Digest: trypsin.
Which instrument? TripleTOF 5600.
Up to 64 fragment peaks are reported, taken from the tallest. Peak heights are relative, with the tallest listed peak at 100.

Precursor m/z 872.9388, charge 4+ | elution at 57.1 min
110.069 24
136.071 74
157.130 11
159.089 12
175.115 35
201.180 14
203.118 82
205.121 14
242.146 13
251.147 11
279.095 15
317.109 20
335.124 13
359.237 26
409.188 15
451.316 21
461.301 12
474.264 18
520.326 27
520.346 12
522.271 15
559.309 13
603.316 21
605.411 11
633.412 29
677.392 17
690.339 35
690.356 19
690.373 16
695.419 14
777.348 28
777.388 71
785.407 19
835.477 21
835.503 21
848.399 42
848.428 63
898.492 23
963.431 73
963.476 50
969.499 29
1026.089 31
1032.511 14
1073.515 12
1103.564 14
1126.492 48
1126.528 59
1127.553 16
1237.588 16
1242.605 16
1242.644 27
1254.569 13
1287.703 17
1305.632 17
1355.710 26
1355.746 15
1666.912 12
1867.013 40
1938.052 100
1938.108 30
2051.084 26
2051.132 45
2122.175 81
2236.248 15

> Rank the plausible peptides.
ILGVHIMAPNAGELIHEAAIALQYDASSEDIAR
Probability: 99%

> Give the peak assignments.
- y3, 359.237
- y4, 474.264
- y5, 603.316
- y6, 690.339
- y7, 777.388
- y8, 848.399
- y9, 963.431
- y10, 1126.492
- y11, 1254.569
- b5, 520.326
- b6, 633.412
- b8, 835.477
- b11^2, 559.309
- b16, 1666.912
- b17^2, 898.492
- b18, 1867.013
- b19, 1938.052
- b19^2, 969.499
- b20, 2051.132
- b21, 2122.175
- a6, 605.411
- Imm-H, 110.069

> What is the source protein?
Dihydrolipoyl dehydrogenase (Ahy_B01g055422, A0A445AW73), residues 451 to 483 (not unique: other genes encoding it, 1).

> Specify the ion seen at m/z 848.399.
That's y8 at m/z 848.399, in other words the last 8 residues (ASSEDIAR), charge 1+.

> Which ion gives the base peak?
The peak at m/z 1938.052 comes from b19, that is, the first 19 residues (ILGVHIMAPNAGELIHEAA), charge 1+.

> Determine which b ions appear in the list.
b5, b6, b8, b11, b16, b17, b18, b19, b20 and b21.